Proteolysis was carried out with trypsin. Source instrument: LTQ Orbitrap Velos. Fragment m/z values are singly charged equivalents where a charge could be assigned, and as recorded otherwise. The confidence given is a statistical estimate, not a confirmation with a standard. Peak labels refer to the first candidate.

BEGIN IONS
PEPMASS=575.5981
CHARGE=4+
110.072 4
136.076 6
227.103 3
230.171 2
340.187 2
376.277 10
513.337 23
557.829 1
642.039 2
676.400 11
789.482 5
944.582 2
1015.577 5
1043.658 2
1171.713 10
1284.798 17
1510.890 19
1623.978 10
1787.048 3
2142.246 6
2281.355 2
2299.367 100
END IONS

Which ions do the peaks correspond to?
ion	m/z
y1 +K(tmt)	376.277
y2 +H	513.337
y3 +Y	676.400
y4 +L	789.482
y6 +PE	1015.577
b4	944.582
b5 +V	1043.658
b6 +Q	1171.713
b7 +L	1284.798
b9 +PE	1510.890
b10 +L	1623.978
b11 +Y	1787.048
b12(3+) +H	642.039
prec	2299.367
internal-PE	227.103
internal-LPE	340.187
immonium H	110.072
immonium Y	136.076
tag ion	230.171

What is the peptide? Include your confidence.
{"(tmt)-EK(tmt)VEVQLPELYHK(tmt)": "99%"}

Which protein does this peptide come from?
Voltage-gated potassium channel subunit beta-1 (Kcnab1, P63143), residues 257 to 269.